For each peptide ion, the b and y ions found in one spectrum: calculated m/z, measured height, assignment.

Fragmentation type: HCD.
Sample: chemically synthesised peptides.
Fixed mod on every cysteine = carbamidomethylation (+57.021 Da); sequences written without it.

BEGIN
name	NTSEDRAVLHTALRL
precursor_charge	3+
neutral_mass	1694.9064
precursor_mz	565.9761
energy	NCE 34
|Mass|RA|label|
|---|---|---|
|132.102|47|y1|
|216.098|14|b2|
|288.203|16|y2|
|355.719|21|y6^2+|
|472.324|23|y4|
|573.372|62|y5|
|575.364|13|y10^2+|
|697.399|22|y12^2+|
|710.431|28|y6|
|740.915|100|y13^2+|
|791.439|22|y14^2+|
|873.406|13|b8|
|986.490|23|b9|
END

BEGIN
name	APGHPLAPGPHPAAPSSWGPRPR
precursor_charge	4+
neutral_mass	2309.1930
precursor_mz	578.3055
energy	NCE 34
|Mass|RA|label|
|---|---|---|
|169.097|13|b2|
|175.119|19|y1|
|226.119|8|b3|
|272.172|11|y2|
|287.161|1|b6^2+|
|291.677|2|y5^2+|
|363.178|20|b4|
|384.717|1|y6^2+|
|399.716|3|b9^2+|
|426.895|5|y12^3+|
|428.233|1|y7^2+|
|448.243|2|b10^2+|
|460.230|3|b5|
|471.749|2|y8^2+|
|472.581|2|y13^3+|
|504.932|4|y14^3+|
|516.772|4|b11^2+|
|520.275|18|y9^2+|
|523.939|5|y15^3+|
|555.794|13|y10^2+|
|556.290|70|y16^3+|
|573.314|8|b6|
|579.969|32|y17^3+|
|582.347|3|y5|
|591.312|15|y11^2+|
|600.817|2|b13^2+|
|617.664|5|y18^3+|
|636.336|3|b14^2+|
|639.839|100|y12^2+|
|644.352|11|b7|
|650.015|37|y19^3+|
|695.701|2|y20^3+|
|708.368|8|y13^2+|
|756.895|5|y14^2+|
|785.405|8|y15^2+|
|798.426|14|b9|
|833.932|34|y16^2+|
|869.450|9|y17^2+|
|925.992|4|y18^2+|
|974.519|7|y19^2+|
|1039.543|4|y9|
|1278.670|1|y12|
END

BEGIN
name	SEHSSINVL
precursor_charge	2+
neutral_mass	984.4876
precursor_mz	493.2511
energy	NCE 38
|Mass|RA|label|
|---|---|---|
|132.102|88|y1|
|217.082|3|b2|
|231.170|26|y2|
|264.606|3|b5^2+|
|354.141|100|b3|
|427.704|2|b8^2+|
|441.173|73|b4|
|528.205|82|b5|
|641.289|49|b6|
|755.332|95|b7|
|854.400|7|b8|
END

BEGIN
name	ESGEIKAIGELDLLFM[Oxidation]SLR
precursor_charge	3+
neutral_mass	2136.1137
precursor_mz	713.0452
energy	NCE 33
|Mass|RA|label|
|---|---|---|
|175.119|14|y1|
|335.173|7|y5^2+|
|375.235|11|y3|
|522.270|23|y4|
|621.814|24|b12^2+|
|669.339|100|y5|
|715.362|16|b7|
|782.423|42|y6|
|828.446|19|b8|
|885.468|8|b9|
|895.507|16|y7|
|1010.534|20|y8|
|1014.510|21|b10|
|1123.618|11|y9|
|1242.621|33|b12|
|1309.682|8|y11|
END

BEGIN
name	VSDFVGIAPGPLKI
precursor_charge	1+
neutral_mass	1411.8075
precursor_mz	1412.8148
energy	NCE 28
|Mass|RA|label|
|---|---|---|
|449.203|3|b4|
|470.334|4|y4|
|527.355|3|y5|
|605.293|5|b6|
|624.408|100|y6|
|695.445|33|y7|
|718.377|3|b7|
|789.414|6|b8|
|808.529|3|y8|
|865.551|12|y9|
|964.619|3|y10|
|1111.687|12|y11|
END

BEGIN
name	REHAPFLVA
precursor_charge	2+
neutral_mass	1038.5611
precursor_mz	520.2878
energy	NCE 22
|Mass|RA|label|
|---|---|---|
|189.123|14|y2|
|302.207|2|y3|
|369.688|15|b6^2+|
|423.210|2|b3|
|426.230|100|b7^2+|
|475.764|93|b8^2+|
|494.247|9|b4|
|546.329|6|y5|
|617.366|1|y6|
|738.368|9|b6|
|851.452|32|b7|
END

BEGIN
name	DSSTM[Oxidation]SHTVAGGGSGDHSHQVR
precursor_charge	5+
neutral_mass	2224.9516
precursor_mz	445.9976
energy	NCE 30
|Mass|RA|label|
|---|---|---|
|175.119|15|y1|
|203.066|13|b2|
|341.497|13|y9^3+|
|382.202|34|y6^2+|
|402.246|23|y3|
|468.226|37|y8^2+|
|511.742|36|y9^2+|
|539.305|23|y4|
|540.253|22|y10^2+|
|568.763|41|y11^2+|
|597.274|100|y12^2+|
|626.337|44|y5|
|632.792|61|y13^2+|
|682.327|11|y14^2+|
|732.851|13|y15^2+|
END

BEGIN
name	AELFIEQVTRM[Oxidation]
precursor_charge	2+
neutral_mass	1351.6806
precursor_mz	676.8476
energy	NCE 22
|Mass|RA|label|
|---|---|---|
|166.053|54|y1|
|201.087|53|b2|
|314.171|83|b3|
|322.154|40|y2|
|423.202|65|y3|
|446.731|5|y7^2+|
|461.239|67|b4|
|520.266|20|y8^2+|
|522.270|33|y4|
|574.324|41|b5|
|576.808|59|y9^2+|
|594.325|9|b10^2+|
|641.329|3|y10^2+|
|650.329|46|y5|
|703.366|15|b6|
|779.372|100|y6|
|831.425|9|b7|
|892.456|65|y7|
|930.493|16|b8|
|1031.541|8|b9|
|1039.524|42|y8|
|1152.608|12|y9|
|1187.642|29|b10|
END

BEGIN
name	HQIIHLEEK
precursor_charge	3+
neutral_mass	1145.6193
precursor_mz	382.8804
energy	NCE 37
|Mass|RA|label|
|---|---|---|
|147.113|37|y1|
|266.125|100|b2|
|276.155|20|y2|
|315.180|49|b5^2+|
|328.174|8|y5^2+|
|371.722|3|b6^2+|
|379.209|89|b3|
|405.198|12|y3|
|436.243|4|b7^2+|
|492.293|80|b4|
|518.282|17|y4|
|629.352|21|b5|
|655.341|11|y5|
END

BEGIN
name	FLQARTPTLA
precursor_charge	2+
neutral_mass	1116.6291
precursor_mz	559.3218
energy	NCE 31
|Mass|RA|label|
|---|---|---|
|203.139|18|y2|
|261.160|16|b2|
|389.218|5|b3|
|401.239|5|y4|
|458.256|5|b8^2+|
|616.357|7|b5|
|658.388|11|y6|
|717.404|7|b6|
|729.425|39|y7|
|857.484|100|y8|
|915.505|44|b8|
|970.568|8|y9|
END

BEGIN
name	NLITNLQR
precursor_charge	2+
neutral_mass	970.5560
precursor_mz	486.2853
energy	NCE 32
|Mass|RA|label|
|---|---|---|
|175.119|9|y1|
|228.134|35|b2|
|303.178|4|y2|
|316.180|1|y5^2+|
|341.218|13|b3|
|372.722|1|y6^2+|
|416.262|5|y3|
|429.264|1|y7^2+|
|442.266|2|b4|
|530.305|15|y4|
|556.309|1|b5|
|631.352|96|y5|
|744.436|100|y6|
|857.520|2|y7|
END